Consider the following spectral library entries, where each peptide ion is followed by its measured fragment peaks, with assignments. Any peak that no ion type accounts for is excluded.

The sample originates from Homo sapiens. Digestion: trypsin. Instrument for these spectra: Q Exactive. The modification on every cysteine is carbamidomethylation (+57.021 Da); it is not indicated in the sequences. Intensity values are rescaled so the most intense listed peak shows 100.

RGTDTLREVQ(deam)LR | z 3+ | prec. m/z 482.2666
158.092 = 24 b3²⁺
159.076 = 14 internal-GT
175.119 = 100 y1
187.144 = 26 internal-TL-CO
215.139 = 11 internal-TL
288.202 = 84 y2
315.180 = 12 b3
430.204 = 72 b4
465.243 = 12 b8²⁺
476.591 = 36 p-NH3³⁺
508.297 = 63 y8²⁺
516.317 = 16 y4
531.252 = 22 b5
579.298 = 88 b10²⁺
644.338 = 11 b6
644.845 = 31 y11²⁺
645.352 = 33 y5
784.435 = 18 y6-NH3
800.434 = 14 b7
Estimated confidence: confident, 98%